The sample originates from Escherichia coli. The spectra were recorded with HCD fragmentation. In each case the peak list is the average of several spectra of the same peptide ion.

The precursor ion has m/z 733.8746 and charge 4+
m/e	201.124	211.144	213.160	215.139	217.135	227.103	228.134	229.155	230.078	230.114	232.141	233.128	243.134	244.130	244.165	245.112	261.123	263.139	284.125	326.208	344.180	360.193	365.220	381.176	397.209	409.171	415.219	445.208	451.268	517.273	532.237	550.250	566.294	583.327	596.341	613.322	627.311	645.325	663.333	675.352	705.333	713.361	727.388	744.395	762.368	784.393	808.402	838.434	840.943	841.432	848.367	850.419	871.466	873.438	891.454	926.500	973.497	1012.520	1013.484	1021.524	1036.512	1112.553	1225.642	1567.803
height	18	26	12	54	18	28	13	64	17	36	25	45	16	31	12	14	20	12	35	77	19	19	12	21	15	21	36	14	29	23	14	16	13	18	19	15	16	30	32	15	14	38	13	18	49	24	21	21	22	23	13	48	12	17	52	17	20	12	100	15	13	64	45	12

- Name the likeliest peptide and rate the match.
  SPTYTLVEPYTLDNLLVYHFDLYR
How sure: 99%

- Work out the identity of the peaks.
  451.27 is y3, 532.24 is b5-H2O, 550.25 is b5, 566.29 is y4, 613.32 is y9^2, 645.33 is b6-H2O, 663.33 is b6, 713.36 is y5, 744.40 is b7-H2O, 784.39 is y12^2, 840.94 is y13^2, 841.43 is y13^2 M+1, 850.42 is y6, 873.44 is b8-H2O, 891.45 is b8, 1012.52 is y16-H2O^2, 1013.48 is y7, 1021.52 is y16^2, 1112.55 is y8, 1225.64 is y9, 1567.80 is y12

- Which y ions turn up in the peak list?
  y3, y4, y5, y6, y7, y8, y9, y12, y13 and y16.

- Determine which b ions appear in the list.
  b5, b6 and b8.

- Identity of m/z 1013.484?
  The signal at m/z 1013.484 is annotated y7: the last 7 residues (YHFDLYR), charge 1+.